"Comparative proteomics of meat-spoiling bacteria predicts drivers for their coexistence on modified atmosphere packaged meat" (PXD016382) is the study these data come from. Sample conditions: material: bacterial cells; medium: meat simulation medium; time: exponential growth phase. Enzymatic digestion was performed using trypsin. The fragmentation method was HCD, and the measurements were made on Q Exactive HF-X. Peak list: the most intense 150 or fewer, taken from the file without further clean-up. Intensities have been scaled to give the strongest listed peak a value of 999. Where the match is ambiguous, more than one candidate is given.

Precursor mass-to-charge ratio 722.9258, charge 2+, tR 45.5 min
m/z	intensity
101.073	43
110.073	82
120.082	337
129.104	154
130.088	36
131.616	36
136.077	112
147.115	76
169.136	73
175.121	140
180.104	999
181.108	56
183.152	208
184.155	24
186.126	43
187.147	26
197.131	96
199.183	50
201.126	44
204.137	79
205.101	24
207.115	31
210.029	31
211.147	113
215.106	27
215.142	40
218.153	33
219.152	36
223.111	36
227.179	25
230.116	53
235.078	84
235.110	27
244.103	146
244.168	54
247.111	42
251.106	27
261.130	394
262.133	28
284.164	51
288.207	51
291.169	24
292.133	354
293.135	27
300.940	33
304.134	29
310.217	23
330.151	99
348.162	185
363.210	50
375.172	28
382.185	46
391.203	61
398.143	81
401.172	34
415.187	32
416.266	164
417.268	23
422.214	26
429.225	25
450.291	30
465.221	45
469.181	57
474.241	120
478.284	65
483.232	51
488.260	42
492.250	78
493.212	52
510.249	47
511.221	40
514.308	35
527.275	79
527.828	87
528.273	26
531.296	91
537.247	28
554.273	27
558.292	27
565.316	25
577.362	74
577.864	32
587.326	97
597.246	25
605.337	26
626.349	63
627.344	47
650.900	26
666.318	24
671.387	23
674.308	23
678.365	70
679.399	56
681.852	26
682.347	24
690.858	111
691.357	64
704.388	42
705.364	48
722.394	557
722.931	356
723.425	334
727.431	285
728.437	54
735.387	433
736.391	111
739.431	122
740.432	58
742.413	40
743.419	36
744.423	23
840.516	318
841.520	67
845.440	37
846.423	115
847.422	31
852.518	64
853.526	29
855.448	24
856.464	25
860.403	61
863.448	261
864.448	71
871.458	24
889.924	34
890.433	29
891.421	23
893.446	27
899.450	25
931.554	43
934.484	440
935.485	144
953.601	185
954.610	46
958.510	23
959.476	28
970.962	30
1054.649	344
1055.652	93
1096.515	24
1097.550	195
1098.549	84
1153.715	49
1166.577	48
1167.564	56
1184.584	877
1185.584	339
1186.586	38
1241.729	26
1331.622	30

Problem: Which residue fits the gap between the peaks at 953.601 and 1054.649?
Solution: Taking the difference yields 101.048, in agreement with threonine (T), residue mass 101.048.

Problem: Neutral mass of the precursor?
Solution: 1443.837 Da, where the mass equals 2 times (m/z − 1.00728).

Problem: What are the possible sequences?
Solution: SGFVTIIGRPNVGK
Reliability: 0.99
Alternatives: none

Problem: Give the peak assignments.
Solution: y1 = 147.115, y2 = 204.137, y5 = 514.308, y7 = 727.431, y8 = 840.516, y9 = 953.601, y10 = 1054.649, y10++ = 527.828, y11 = 1153.715, y11++ = 577.362, y12++ = 650.900, b3 = 292.133, b4 = 391.203, b5 = 492.250, b6 = 605.337, b9 = 931.554, y1-H2O = 129.104, y1-NH3 = 130.088, y2-H2O = 186.126, b5-H2O = 474.241, b6-H2O = 587.326, prec++ = 722.931, immonium F = 120.082, b3 iso1 = 293.135, y11++ iso1 = 577.864, y7 iso1 = 728.437, y8 iso1 = 841.520, y9 iso1 = 954.610, y10 iso1 = 1055.652
Probable co-eluting peptide: IM(ox)SYAQGFDQLR (2+), giving y1 = 175.121, b2 = 261.130, y2 = 288.207, b3 = 348.162, y3 = 416.266, y4 = 531.296, y5 = 678.365, y6 = 735.387, y7 = 863.448, y8 = 934.484, y9 = 1097.550, y10 = 1184.584, y11 = 1331.622